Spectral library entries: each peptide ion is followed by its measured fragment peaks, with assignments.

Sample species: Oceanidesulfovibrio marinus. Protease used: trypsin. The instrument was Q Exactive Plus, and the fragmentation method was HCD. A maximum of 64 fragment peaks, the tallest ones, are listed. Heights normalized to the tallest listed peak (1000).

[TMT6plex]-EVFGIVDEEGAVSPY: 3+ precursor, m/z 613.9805
102.055 [99] imm(E)
120.081 [313] imm(F)
136.076 [347] imm(Y)
157.097 [116]
159.092 [50]
166.086 [72]
169.133 [196]
173.128 [58]
175.119 [60]
182.081 [53] y1
183.149 [205]
185.092 [105]
187.107 [82]
197.128 [177]
201.123 [62]
211.144 [109]
215.102 [109]
217.081 [71]
220.156 [94]
228.133 [51] int GAV
230.170 [176] intact tag
245.076 [155]
263.138 [80]
279.133 [1000] y2
288.202 [253]
294.181 [102]
301.058 [62]
343.254 [58]
344.144 [60] int VDE
355.071 [48]
356.069 [78]
357.067 [267]
359.064 [173]
359.213 [83] b1
364.695 [73]
366.165 [180] y3
374.118 [60] int DEE
376.275 [272]
395.218 [49]
457.299 [73]
458.280 [121] b2
489.359 [175]
501.330 [83]
543.333 [171]
604.386 [210]
605.343 [85] b3
630.329 [207]
656.418 [51]
662.370 [581] b4
687.387 [173]
688.390 [209]
717.473 [160]
747.460 [97] a5
771.442 [68]
775.454 [516] b5
828.464 [49]
841.467 [60]
850.450 [158]
851.453 [337]
874.523 [182] b6
911.504 [83]
924.510 [100]
929.514 [136]
989.548 [95] b7
Conf.: very strong, 99%

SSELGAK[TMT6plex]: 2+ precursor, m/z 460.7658
101.071 [20]
102.055 [227] imm(E)
110.071 [64]
112.087 [18]
136.075 [11]
139.050 [10]
147.076 [102] a2
157.061 [259] b2-H2O
158.092 [23]
159.076 [11]
171.113 [29] int LG
175.071 [181] b2
175.119 [94]
189.087 [16] int SE-CO
197.128 [57]
199.071 [68] int SE-H2O
215.139 [74] int EL-CO
217.082 [56] int SE
220.251 [88]
225.123 [40] int EL-H2O
230.170 [107] intact tag
232.141 [18]
243.133 [63] int EL
248.180 [60]
250.175 [23]
252.670 [16]
254.150 [15]
258.108 [27]
268.092 [16]
274.187 [11]
282.144 [14]
286.084 [15]
286.103 [517] b3-H2O
286.121 [14]
304.095 [16]
304.113 [252] b3
309.213 [15] y4(2+)
330.166 [29] int SEL
371.191 [11] int ELGA
376.275 [310] y1
389.204 [12] a4
397.255 [27]
399.186 [18] b4-H2O
415.250 [17]
417.197 [17] b4
428.266 [11]
428.763 [399]
429.258 [171]
438.906 [37]
439.237 [24]
447.312 [231] y2
451.755 [14]
456.208 [14] b5-H2O
486.322 [13] y3-H2O
503.330 [40]
504.334 [1000] y3
504.791 [24]
528.332 [13]
617.418 [288] y4
702.403 [11]
728.445 [12] y5-H2O
746.458 [32] y5
763.391 [12]
765.403 [12]
Conf.: very strong, 98%

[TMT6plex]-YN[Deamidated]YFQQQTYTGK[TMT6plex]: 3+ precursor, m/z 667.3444
101.071 [338] imm(Q)
120.081 [677] imm(F)
136.076 [472] imm(Y)
146.092 [84]
167.055 [78]
175.119 [65]
185.092 [73]
212.103 [176]
213.087 [166]
225.042 [60]
230.170 [225] intact tag
237.123 [160] int TY-CO
239.094 [83]
239.113 [112]
240.097 [259]
248.180 [108]
252.097 [76]
257.124 [206] int QQ
265.118 [78] int TY
270.108 [587]
276.134 [143] int FQ
285.009 [60]
323.134 [99]
323.170 [64]
340.161 [82]
341.016 [74]
341.145 [147]
341.181 [181]
342.184 [190]
355.069 [174]
359.028 [541]
369.177 [165]
370.179 [206]
376.275 [288] y1
387.165 [61]
390.726 [62] y5-H2O(2+)
393.233 [102] b1
409.699 [84]
412.182 [294]
429.088 [130]
433.296 [879] y2
463.306 [68]
466.191 [65]
467.196 [127]
483.219 [366]
484.204 [104]
485.206 [259]
508.259 [425] b2
534.344 [1000] y3
537.758 [61]
643.302 [63]
649.300 [64]
670.337 [136]
671.323 [658] b3
697.407 [565] y4
790.394 [71] a4
798.455 [413] y5
817.407 [115]
818.392 [454] b4
909.491 [76] y6-NH3
926.514 [77] y6
945.462 [112]
946.451 [342] b5
1074.511 [170] b6
Conf.: very strong, 99%